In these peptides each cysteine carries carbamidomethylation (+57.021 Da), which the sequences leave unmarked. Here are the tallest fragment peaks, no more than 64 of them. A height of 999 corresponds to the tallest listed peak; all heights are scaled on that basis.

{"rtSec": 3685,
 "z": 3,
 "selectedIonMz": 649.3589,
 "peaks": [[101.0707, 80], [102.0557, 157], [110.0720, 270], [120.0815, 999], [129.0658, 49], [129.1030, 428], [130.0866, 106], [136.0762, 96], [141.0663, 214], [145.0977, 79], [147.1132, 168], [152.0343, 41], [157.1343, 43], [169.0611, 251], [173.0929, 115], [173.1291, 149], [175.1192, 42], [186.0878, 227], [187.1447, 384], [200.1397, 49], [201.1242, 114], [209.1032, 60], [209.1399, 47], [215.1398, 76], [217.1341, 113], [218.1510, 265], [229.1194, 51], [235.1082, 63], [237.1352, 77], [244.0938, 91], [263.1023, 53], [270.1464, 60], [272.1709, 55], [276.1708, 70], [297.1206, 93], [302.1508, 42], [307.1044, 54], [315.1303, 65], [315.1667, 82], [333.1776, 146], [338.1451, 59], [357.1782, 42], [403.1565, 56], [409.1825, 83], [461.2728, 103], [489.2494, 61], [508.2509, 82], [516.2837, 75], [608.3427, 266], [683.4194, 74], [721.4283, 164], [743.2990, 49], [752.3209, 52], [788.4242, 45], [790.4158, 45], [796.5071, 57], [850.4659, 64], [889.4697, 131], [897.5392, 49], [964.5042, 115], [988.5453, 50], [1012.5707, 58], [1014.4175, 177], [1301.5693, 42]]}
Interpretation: TLPFGTLVEVTNLDNGKK (fairly high)
Modified residues: none | Calculated mass: 1945.0520 Da | Precursor mass error: +1.5 ppm | Protein match: Probable endolytic peptidoglycan transglycosylase RlpA (rlpA, A0A0B7H2L3) | Position in protein: 60-77 | Residues the ladder does not order: T1-L2, P3-G5, T6-E9, N12-K17
Marked peaks:
102.0557: immonium E
120.0815: immonium F
129.1030: y1-H2O
130.0866: y1-NH3
147.1132: y1
187.1447: a2
215.1398: b2
302.1508: internal PFG
315.1667: internal VTN
516.2837: b5
788.4242: y7
889.4697: y8
988.5453: y9
Another precursor seems to contribute: ANSSIAEAHVEDFDFNEIFKDAK (4+), giving b2 186.0878, y2 218.1510, y3 333.1776, y4 461.2728, y5 608.3427, y6 721.4283, y7 850.4659

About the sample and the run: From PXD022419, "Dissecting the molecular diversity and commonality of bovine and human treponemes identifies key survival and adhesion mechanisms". The enzyme used for digestion was trypsin. Instrument: Q Exactive.